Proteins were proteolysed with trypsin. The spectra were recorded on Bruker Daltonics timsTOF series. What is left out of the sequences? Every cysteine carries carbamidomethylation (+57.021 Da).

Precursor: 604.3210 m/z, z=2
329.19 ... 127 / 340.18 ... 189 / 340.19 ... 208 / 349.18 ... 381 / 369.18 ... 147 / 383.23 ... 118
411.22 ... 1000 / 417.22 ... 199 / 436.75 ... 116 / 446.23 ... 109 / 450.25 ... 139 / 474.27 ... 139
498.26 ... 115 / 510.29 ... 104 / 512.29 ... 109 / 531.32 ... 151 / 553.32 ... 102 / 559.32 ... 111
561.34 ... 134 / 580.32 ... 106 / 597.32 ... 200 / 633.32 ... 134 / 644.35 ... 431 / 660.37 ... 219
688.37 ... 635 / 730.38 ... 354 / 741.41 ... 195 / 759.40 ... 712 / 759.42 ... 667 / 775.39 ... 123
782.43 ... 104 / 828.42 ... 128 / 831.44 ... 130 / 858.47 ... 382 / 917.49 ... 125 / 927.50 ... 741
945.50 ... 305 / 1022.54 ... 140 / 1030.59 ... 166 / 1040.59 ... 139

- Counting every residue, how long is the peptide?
  11 residues in total.

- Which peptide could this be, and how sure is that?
  GKYPLEAVSIM 99%

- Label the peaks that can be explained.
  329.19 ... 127 ? / 340.18 ... 189 int(PLE) / 340.19 ... 208 ? / 349.18 ... 381 b3+ / 369.18 ... 147 ? / 383.23 ... 118 ?
411.22 ... 1000 int(PLEA) / 417.22 ... 199 ? / 436.75 ... 116 ? / 446.23 ... 109 b4+ / 450.25 ... 139 ? / 474.27 ... 139 ?
498.26 ... 115 ? / 510.29 ... 104 int(PLEAV) / 512.29 ... 109 ? / 531.32 ... 151 ? / 553.32 ... 102 ? / 559.32 ... 111 b5+
561.34 ... 134 ? / 580.32 ... 106 ? / 597.32 ... 200 int(PLEAVS) / 633.32 ... 134 ? / 644.35 ... 431 ? / 660.37 ... 219 a6+
688.37 ... 635 b6+ / 730.38 ... 354 ? / 741.41 ... 195 ? / 759.40 ... 712 b7+ / 759.42 ... 667 ? / 775.39 ... 123 ?
782.43 ... 104 ? / 828.42 ... 128 ? / 831.44 ... 130 ? / 858.47 ... 382 b8+ / 917.49 ... 125 ? / 927.50 ... 741 b9-H2O+
945.50 ... 305 b9+ / 1022.54 ... 140 y9+ / 1030.59 ... 166 ? / 1040.59 ... 139 b10-H2O+

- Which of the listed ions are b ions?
  b3, b4, b5, b6, b7, b8 and b9.

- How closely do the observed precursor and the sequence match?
  m/z calculated: 604.3232. Resulting error: -3.6 ppm.

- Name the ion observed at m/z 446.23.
  The annotation at m/z 446.23 is b4+, which stands for the first 4 residues (GKYP), charge 1+.

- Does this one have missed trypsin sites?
  1 altogether: after K2.